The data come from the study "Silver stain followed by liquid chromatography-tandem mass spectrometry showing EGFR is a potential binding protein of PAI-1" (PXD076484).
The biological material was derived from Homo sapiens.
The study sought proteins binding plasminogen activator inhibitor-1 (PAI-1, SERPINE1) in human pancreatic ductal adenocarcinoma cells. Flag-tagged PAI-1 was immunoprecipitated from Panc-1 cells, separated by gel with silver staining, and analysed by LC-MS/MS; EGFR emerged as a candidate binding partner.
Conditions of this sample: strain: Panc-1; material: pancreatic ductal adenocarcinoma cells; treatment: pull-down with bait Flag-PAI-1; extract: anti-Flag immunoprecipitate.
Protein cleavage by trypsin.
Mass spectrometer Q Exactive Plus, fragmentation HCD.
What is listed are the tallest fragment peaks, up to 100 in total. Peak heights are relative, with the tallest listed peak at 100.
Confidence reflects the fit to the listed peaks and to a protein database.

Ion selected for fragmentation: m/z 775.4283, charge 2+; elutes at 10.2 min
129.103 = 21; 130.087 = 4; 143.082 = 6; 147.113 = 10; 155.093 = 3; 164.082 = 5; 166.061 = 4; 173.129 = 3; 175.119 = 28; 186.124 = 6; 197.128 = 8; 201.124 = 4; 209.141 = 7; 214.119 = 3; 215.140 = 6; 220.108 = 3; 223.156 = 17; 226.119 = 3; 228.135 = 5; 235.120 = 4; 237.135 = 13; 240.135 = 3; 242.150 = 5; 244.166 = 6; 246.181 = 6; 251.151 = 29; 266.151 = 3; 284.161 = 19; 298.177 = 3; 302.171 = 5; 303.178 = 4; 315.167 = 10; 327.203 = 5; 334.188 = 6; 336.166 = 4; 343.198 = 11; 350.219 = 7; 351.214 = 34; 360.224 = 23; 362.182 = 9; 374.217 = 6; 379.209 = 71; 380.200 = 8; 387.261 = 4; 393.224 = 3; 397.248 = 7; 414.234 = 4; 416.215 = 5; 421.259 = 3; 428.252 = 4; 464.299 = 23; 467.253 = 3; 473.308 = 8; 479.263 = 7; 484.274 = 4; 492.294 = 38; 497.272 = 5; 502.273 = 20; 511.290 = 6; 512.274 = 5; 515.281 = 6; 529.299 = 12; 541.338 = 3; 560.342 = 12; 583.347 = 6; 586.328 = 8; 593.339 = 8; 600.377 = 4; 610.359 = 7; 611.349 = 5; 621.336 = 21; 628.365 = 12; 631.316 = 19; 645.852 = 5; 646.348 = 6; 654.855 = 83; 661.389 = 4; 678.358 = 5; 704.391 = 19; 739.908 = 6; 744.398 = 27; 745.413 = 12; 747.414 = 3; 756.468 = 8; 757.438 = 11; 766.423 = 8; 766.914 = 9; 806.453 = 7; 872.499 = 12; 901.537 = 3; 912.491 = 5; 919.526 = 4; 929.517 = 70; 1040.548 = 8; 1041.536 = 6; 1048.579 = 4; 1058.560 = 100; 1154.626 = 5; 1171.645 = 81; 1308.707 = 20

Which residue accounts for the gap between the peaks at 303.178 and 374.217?
The gap equals 71.039 and corresponds to alanine (A), which has a residue mass of 71.037.

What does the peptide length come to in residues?
Residues: 14.

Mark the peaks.
175.12,y1+ +R
303.18,y2+ +Q
374.22,y3+ +A
502.27,y4+ +Q
631.32,y5+ +E
744.40,y6+ +I
872.50,y7+ +K
929.52,y8+ +G
1058.56,y9+ +E
1171.65,y10+ +L
586.33,y10++
1308.71,y11+ +H
654.86,y11++
704.39,y12++ +V
739.91,y13++ +A
143.08,b2+ +AA
242.15,b3+ +V
379.21,b4+ +H
492.29,b5+ +L
621.34,b6+ +E
678.36,b7+ +G
806.45,b8+ +K
1048.58,b10+ +IE
912.49,y8-NH3+
1040.55,y9-H2O+
1041.54,y9-NH3+
1154.63,y10-NH3+
645.85,y11-H2O++
646.35,y11-NH3++
351.21,a4+
464.30,a5+
593.34,a6+
766.42,parent-H2O++
766.91,parent-NH3++
186.12,int. GK
209.14,int. VH-CO
223.16,int. HL-CO
237.14,int. VH
251.15,int. HL
315.17,int. EGK
350.22,int. VHL
421.26,int. AVHL
428.25,int. LEGK
479.26,int. VHLE

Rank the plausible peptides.
AAVHLEGKIEQAQR, probability 0.99

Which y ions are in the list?
y1, y2, y3, y4, y5, y6, y7, y8, y9, y10, y11, y12 and y13.

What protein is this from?
Vinculin (VCL, P18206), residues 489 to 502.

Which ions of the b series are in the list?
b2, b3, b4, b5, b6, b7, b8 and b10.